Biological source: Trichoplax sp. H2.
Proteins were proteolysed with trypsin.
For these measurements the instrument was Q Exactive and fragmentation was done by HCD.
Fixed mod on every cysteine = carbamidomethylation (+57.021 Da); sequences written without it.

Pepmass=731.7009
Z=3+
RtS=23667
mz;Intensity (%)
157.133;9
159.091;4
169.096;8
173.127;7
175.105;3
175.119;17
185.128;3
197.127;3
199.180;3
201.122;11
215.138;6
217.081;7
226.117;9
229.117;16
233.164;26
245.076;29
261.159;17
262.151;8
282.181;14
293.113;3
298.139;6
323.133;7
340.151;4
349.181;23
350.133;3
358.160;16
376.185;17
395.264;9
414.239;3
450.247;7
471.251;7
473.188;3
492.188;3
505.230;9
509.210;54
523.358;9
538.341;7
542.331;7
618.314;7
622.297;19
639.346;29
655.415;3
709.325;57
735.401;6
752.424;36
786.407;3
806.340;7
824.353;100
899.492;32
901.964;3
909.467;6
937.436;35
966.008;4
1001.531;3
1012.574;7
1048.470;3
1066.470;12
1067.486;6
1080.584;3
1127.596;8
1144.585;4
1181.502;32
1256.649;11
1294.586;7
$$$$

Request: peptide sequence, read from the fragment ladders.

Precursor (3+) at m/z 731.7009: neutral mass 2192.081 Da.

y-ion ladder, read starting at the C-terminus, from H2O plus a proton (19.018):
y1 175.119: +156.101 = R
y2 262.151: +87.032 = S
y3 349.181: +87.030 = S
y4 509.210: +160.029 = C(+57.02)
y5 622.297: +113.087 = L/I
y6 709.325: +87.028 = S
y7 824.353: +115.028 = D
y8 937.436: +113.083 = L/I
y9 1066.470: +129.034 = E
y10 1181.502: +115.032 = D
y11 1294.586: +113.084 = L/I
Delta mass, final y ion to intact peptide (MH+): 898.50 = an unresolved gap

b ions in order from the N-terminus, measured from a proton (1.007):
b 639.346: +638.339 = an unresolved gap
b 752.424: +113.078 = L/I
b 899.492: +147.068 = F
b 1012.574: +113.082 = L/I
b 1127.596: +115.022 = D
b 1256.649: +129.053 = E

Together the steps give [638.339]LFLDELDSLCSSR, with each open stretch written as its mass. L stands for leucine or isoleucine, which have the same mass.

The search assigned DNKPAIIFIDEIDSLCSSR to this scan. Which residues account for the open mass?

The gap of 638.339 is DNKPAI, calculated 638.339.
Peptide mass: 2192.078 Da (calculated).

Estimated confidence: very high, 99%
Annotation: 157.133 -> int. AI-CO, 169.096 -> int. PA, 173.127 -> int. SL-CO, 175.119 -> y1, 185.128 -> int. AI, 201.122 -> int. SL, 217.081 -> int. DE-CO, 229.117 -> int. ID, 233.164 -> int. IF-CO, 245.076 -> int. DE, 261.159 -> int. IF, 262.151 -> y2, 282.181 -> int. PAI, 349.181 -> y3, 358.160 -> int. IDE, 376.185 -> int. FID, 395.264 -> int. PAII, 450.247 -> b8++, 473.188 -> int. DEID, 492.188 -> y4-NH3, 509.210 -> y4, 542.331 -> int. PAIIF, 622.297 -> y5, 639.346 -> b6, 655.415 -> int. PAIIFI, 709.325 -> y6, 735.401 -> b7-NH3, 752.424 -> b7, 786.407 -> b14++, 806.340 -> y7-H2O, 824.353 -> y7, 899.492 -> b8, 937.436 -> y8, 1012.574 -> b9, 1048.470 -> y9-H2O, 1066.470 -> y9, 1127.596 -> b10, 1181.502 -> y10, 1256.649 -> b11, 1294.586 -> y11